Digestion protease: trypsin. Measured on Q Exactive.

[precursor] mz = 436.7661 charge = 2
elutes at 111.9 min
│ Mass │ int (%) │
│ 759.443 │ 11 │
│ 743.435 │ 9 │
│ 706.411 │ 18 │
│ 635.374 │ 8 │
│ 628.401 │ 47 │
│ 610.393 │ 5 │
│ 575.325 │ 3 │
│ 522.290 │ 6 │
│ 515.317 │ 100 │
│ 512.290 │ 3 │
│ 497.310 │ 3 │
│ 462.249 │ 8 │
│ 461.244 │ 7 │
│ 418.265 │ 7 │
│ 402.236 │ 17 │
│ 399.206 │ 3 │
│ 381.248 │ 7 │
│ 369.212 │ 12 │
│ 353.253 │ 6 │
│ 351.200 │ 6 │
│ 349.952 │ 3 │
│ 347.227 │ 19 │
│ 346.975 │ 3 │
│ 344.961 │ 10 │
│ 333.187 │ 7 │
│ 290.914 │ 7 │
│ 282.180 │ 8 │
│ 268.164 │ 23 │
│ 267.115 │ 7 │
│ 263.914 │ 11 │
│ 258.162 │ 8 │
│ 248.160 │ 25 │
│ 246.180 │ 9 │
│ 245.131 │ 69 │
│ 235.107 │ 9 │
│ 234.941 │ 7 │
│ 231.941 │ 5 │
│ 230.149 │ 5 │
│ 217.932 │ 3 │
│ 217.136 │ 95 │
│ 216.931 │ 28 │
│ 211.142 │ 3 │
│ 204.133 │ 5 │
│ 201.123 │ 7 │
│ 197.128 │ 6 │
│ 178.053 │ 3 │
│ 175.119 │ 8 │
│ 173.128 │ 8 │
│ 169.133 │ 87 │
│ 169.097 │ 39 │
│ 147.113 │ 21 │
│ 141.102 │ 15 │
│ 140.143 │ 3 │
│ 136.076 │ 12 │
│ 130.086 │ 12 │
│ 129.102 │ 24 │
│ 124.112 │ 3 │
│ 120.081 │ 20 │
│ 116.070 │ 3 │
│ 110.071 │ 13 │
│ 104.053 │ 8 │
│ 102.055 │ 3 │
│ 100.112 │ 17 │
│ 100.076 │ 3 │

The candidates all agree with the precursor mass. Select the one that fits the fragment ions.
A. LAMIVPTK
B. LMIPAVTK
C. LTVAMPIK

LMIPAVTK, choice B. In terms of matched b and y ions, the counts are 3 for A, 9 for B and 2 for C.

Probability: 99%
Ion assignments: imm M at 104.053, y1-H2O at 129.102, y1-NH3 at 130.086, int. PA-CO at 141.102, y1 at 147.113, int. PA at 169.097, y4-NH3^2+ at 201.123, int. IP at 211.142, a2 at 217.136, y2-H2O at 230.149, b2 at 245.131, y2 at 248.160, y5^2+ at 258.162, int. PAV at 268.164, int. IPA at 282.180, y3 at 347.227, int. PAVT at 369.212, int. IPAV at 381.248, y4 at 418.265, y5-H2O at 497.310, y5 at 515.317, y6-H2O at 610.393, y6 at 628.401, y7 at 759.443